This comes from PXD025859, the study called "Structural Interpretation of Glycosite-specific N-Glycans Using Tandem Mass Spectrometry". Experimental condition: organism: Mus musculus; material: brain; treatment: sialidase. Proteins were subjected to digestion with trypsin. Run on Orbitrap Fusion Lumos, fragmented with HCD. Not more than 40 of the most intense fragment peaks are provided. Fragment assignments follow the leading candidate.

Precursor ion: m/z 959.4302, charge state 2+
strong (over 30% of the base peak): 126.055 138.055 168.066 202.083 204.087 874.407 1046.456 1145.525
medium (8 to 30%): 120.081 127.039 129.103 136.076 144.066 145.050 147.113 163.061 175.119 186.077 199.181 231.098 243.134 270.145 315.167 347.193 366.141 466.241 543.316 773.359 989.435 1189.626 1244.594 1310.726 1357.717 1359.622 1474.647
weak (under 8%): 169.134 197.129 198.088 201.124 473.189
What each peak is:
mz,ion
175.119,y1
466.241,y3
773.359,y6
874.407,y7
989.435,y8
1046.456,y9
1145.525,y10
1244.594,y11
1359.622,y12
1474.647,y13
202.083,b2
315.167,b3
473.189,internal LEDD
136.076,Y immonium
Call: SNLEDDVVGDTSGYYQR
How sure: 99%
Modified residues: none | Elemental formula: C80H120N22O33 | Monoisotopic mass: 1916.8388 Da | Observed mass: 1916.846 Da | Stretches of unproven order: S1-N2, S12-Y14, Y15-Q16